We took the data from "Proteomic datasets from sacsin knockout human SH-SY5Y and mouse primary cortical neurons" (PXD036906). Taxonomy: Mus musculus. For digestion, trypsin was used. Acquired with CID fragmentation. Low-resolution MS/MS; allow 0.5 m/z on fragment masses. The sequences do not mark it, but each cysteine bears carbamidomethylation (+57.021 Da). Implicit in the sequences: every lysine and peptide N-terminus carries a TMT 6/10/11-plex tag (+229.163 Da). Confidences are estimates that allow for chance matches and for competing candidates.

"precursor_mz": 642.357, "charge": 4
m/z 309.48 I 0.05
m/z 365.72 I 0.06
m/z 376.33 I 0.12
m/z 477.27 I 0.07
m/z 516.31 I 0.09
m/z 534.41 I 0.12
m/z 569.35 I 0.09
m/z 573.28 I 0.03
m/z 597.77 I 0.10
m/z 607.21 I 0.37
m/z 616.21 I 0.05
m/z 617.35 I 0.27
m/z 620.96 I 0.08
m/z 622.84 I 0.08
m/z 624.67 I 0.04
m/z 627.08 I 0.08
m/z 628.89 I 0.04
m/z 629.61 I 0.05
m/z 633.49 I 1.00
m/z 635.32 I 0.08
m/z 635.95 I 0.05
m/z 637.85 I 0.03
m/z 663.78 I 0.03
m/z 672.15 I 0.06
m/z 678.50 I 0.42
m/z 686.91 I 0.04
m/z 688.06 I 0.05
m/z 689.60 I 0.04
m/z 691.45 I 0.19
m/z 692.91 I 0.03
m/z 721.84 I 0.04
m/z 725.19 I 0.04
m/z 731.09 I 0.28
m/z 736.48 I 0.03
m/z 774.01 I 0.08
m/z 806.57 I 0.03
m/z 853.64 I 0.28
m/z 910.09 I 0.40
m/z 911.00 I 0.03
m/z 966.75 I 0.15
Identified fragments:
| m/z | ion |
|---|---|
| 376.33 | y1 |
| 477.27 | y2 |
| 516.31 | y3-18 |
| 534.41 | y3 |
| 569.35 | b13^3+ |
| 573.28 | b8^2+ |
| 607.21 | b14^3+ |
| 617.35 | y4-18 |
| 622.84 | b9^2+ |
| 635.32 | y4 |
| 678.50 | b16^3+ |
| 853.64 | b13^2+ |
| 910.09 | b14^2+ |
| 966.75 | b15^2+ |
Match: HSVEVQVHVMSENILTGTK
Assignment confidence: very strong
Not ruled out: none in contention
Modified residues: only the fixed ones; Theoretical neutral mass: 2565.3991 Da; Protein's organism: Mus musculus; Residues the ladder does not order: H1-H8, M10-N13